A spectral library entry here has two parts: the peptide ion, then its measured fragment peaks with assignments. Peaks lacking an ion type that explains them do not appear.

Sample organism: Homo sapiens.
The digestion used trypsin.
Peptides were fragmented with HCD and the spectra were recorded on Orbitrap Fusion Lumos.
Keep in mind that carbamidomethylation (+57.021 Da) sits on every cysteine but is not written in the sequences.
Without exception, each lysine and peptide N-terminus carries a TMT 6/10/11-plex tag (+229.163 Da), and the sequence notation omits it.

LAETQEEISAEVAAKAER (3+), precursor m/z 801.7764
* 230.170,100 <cleaved tag>
* 175.118,34 <y1>
* 543.335,27 <b3>
* 1031.529,24 <b7 iso1>
* 1030.520,22 <b7>
* 1261.707,21 <y10 iso1>
* 1260.710,19 <y10>
* 772.438,19 <b5>
* 902.483,18 <b6 iso1>
* 343.255,17 <b1>
* 414.292,17 <b2>
* 644.378,16 <b4>
* 901.475,16 <b6>
* 874.526,13 <y6>
* 315.259,13 <a1>
* 973.594,10 <y7>
Chance of being right: 99%

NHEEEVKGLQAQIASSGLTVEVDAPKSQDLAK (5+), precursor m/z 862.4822
* 708.436,100 <y9++>
* 911.498,98 <b12++>
* 672.916,78 <y8++>
* 880.010,67 <y12++>
* 230.170,59 <cleaved tag>
* 968.039,50 <b13++>
* 607.998,49 <b12+++>
* 541.634,48 <b10+++>
* 811.945,45 <b10++>
* 376.276,44 <y1>
* 847.471,43 <b11++>
* 815.480,43 <y11++>
* 929.538,39 <y13++>
* 1003.543,35 <b14++>
* 765.946,33 <y10++>
* 560.395,29 <y3>
* 662.862,28 <b7++>
* 498.945,28 <b9+++>
* 747.912,27 <b9++>
* 980.052,25 <y14++>
* 669.371,20 <b14+++>
Chance of being right: 99%